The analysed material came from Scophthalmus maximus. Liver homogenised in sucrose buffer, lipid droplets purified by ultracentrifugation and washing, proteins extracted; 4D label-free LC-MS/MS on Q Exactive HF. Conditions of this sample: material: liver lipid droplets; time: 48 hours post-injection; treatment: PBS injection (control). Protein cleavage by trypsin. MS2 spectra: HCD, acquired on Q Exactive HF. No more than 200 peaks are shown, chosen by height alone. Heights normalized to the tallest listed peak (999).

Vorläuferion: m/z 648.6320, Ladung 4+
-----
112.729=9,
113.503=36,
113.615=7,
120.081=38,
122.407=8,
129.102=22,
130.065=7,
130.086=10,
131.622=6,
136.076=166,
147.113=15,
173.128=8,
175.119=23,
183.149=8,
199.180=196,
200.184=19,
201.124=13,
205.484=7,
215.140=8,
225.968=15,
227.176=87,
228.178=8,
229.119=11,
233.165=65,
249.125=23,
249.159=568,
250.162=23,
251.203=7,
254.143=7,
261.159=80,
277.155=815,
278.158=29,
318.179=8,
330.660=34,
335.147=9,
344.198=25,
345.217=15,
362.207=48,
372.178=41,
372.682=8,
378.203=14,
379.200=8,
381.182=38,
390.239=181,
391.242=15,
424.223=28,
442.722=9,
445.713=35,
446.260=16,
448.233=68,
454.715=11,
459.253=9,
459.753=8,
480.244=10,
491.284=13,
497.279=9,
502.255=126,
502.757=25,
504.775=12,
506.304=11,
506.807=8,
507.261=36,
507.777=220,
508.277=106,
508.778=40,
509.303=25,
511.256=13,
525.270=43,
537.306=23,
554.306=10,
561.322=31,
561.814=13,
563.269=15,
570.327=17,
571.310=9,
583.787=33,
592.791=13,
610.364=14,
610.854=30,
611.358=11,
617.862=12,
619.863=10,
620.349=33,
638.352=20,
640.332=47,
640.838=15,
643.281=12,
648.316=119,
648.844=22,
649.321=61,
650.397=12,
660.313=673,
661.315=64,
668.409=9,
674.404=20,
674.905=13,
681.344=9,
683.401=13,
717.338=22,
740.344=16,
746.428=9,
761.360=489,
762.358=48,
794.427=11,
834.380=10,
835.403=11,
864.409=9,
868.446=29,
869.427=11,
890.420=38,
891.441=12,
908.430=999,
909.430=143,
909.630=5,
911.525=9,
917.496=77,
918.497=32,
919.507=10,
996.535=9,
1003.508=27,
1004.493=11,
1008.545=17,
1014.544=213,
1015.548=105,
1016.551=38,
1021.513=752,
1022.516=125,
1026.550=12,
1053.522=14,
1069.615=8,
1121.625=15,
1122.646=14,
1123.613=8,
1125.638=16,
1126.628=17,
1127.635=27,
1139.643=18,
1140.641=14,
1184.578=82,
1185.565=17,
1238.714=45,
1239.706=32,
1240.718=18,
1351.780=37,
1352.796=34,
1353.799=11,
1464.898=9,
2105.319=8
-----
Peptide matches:
1. LILDSGVVRPTLTVLPPSSEELKK (confidence 90%)
Elemental formula: C117H203N29O36
Monoisotopic mass: 2590.4946 Da
Intensity explained: 15%
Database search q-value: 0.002
Precursor neutral mass: 2590.499 Da
Annotation:
147.113,y1
917.496,y8
459.253,y8(2+)
1014.544,y9
507.777,y9(2+)
1127.635,y10
1126.628,y21(2+)
227.176,b2
683.401,b13(2+)
129.102,y1-H2O
130.086,y1-NH3
996.535,y9-H2O
674.404,b13-H2O(2+)
199.180,a2
200.184,a2+i
228.178,b2+i
459.753,y8(2+)+i
508.277,y9(2+)+i
508.778,y9(2+)+2i
674.905,b13-H2O(2+)+i
918.497,y8+i
919.507,y8+2i
1015.548,y9+i
1016.551,y9+2i
Likely interfering peptide: IYIFTPDLC[Carbamidomethyl]R, 2+, precursor 649.33. Ions: y1 175.119, b2 277.155, y2 335.147, b3 390.239, y3 448.233, b4 537.306, b5 638.352, y5 660.313, y6 761.360, y7 908.430, y8 1021.513, y9 1184.578